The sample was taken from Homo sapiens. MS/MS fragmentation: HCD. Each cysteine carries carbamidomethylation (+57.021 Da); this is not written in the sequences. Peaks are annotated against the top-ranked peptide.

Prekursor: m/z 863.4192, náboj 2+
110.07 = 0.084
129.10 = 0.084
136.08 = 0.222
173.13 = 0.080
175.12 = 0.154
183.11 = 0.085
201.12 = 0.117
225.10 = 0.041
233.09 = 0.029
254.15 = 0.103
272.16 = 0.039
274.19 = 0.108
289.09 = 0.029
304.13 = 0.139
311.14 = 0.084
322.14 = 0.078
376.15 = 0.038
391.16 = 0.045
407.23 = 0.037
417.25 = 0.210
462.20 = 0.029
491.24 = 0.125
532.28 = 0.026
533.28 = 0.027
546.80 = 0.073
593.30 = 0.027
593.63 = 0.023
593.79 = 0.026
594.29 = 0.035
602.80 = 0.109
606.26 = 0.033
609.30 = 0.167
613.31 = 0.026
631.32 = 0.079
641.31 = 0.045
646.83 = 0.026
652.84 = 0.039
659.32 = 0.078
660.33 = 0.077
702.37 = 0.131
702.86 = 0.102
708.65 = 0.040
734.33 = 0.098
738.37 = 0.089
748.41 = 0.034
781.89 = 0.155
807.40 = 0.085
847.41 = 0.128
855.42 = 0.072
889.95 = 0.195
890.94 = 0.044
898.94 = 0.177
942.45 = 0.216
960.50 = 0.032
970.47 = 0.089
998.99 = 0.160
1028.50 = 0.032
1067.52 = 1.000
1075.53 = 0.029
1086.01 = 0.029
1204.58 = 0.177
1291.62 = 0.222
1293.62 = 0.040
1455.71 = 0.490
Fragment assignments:
110.07 → H immonium
136.08 → Y immonium
173.13 → internal LS-CO
175.12 → y1
183.11 → internal LS-H2O
201.12 → internal LS
225.10 → internal SH
233.09 → b2-H2O
254.15 → internal SAL-H2O
272.16 → internal SAL
304.13 → b3-H2O
322.14 → b3
391.16 → internal FQD
417.25 → y3
532.28 → y4
593.79 → y9-H2O++
594.29 → y9-H2O++ isotope
602.80 → y9++
631.32 → a6
641.31 → b6-H2O
659.32 → b6
660.33 → y5
702.86 → y11++
738.37 → y12++
781.89 → y13++
807.40 → y6
970.47 → y7
1067.52 → y8
1204.58 → y9
1291.62 → y10
Possible identities:
  YSALSHPYFQDLER, firm, 99%
PTMs: none | Theoretical neutral mass: 1724.8158 Da | Precursor error: +4.6 ppm | Intensity explained: 57% | Protein's organism: Homo sapiens | Measured neutral mass: 1724.824 Da | Order not shown by the fragments: L12-E13